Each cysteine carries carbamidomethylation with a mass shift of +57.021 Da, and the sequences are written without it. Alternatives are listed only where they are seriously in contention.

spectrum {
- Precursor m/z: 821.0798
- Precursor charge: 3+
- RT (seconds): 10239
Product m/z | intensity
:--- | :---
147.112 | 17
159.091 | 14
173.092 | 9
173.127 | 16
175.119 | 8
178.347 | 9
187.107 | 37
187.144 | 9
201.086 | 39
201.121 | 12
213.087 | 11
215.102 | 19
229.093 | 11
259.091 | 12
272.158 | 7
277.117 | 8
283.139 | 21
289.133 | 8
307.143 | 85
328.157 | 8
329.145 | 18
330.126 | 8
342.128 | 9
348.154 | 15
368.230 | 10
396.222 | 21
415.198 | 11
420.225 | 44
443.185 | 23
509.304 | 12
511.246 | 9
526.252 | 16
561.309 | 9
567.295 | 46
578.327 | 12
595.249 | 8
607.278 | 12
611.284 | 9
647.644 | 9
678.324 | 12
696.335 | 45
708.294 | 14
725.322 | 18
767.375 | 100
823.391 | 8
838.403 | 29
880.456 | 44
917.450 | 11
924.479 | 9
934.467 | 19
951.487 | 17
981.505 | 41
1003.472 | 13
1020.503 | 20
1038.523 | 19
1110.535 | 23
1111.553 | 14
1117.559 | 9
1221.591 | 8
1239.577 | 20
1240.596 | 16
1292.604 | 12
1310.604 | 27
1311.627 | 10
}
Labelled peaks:
y1	147.112
y2	307.143
y3	420.225
y4	567.295
y5	696.335
y6	767.375
y7	880.456
y8	981.505
y9	1110.535
y10	1239.577
b2	215.102
b3	329.145
b4	443.185
b6	611.284
b7	725.322
b8	838.403
b9	951.487
b10	1038.523
y2-H2O	289.133
y5-H2O	678.324
y10-H2O	1221.591
y11-H2O	1292.604
b7-NH3	708.294
b9-NH3	934.467
b10-H2O	1020.503
a2	187.107
internal-AE-CO	173.092
internal-LS-CO	173.127
internal-AE	201.086
internal-LS	201.121
internal-NN	229.093
internal-EE	259.091
internal-SIA	272.158
internal-EF	277.117
internal-NPA	283.139
internal-AEE	330.126
internal-AEF	348.154
internal-PANL	396.222
internal-PANLL	509.304
Sequence: DVNNPANLLSIAEETLAEFLCK
ID confidence: very strong, 99%
Other possibilities: none close
Elemental formula: C107H173N27O37S
Calculated monoisotopic mass: 2460.2206 Da
Share of listed intensity explained: 77%
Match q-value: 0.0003
Precursor neutral mass: 2460.218 Da
Residues whose order the peaks leave open: D1-V2, P5-A6, I11-A12

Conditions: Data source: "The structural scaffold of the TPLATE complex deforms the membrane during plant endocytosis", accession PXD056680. The origin of the sample is Arabidopsis thaliana. The study determines the structure and flexibility of the plant TPLATE endocytic complex by integrative structural approaches including crosslinking mass spectrometry. Protease used: trypsin.